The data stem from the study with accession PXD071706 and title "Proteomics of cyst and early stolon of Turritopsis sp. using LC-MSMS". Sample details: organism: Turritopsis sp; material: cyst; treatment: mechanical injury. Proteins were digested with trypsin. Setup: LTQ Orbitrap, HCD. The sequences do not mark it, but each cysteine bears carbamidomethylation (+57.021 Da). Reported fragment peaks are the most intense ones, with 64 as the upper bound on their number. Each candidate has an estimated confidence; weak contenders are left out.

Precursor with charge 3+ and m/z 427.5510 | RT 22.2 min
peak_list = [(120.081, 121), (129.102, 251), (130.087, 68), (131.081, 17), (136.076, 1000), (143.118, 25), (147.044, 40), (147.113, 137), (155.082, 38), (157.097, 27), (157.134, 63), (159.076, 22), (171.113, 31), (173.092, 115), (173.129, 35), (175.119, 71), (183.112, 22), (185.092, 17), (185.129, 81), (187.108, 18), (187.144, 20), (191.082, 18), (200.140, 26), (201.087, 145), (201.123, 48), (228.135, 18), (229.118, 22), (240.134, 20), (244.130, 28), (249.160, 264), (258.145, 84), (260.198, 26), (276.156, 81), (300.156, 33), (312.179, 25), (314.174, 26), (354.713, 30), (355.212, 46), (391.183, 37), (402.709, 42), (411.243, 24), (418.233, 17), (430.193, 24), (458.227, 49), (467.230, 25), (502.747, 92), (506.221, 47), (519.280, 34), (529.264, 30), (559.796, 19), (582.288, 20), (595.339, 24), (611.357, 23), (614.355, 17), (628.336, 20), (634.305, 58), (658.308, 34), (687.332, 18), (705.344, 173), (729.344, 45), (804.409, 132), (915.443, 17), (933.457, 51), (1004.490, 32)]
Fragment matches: 120.081 imm. F, 129.102 y1-H2O, 130.087 y1-NH3, 147.113 y1, 187.108 y2-NH3, 402.709 y7 2+, 458.227 y8-H2O 2+, 467.230 y8 2+, 687.332 b6-H2O, 705.344 b6, 804.409 y7, 915.443 y8-H2O, 933.457 y8
Candidates: {"FISEVEEKDGK": 0.90}
Modifications: none; Elemental formula: C56H89N13O21; Theoretical neutral mass: 1279.6296 Da; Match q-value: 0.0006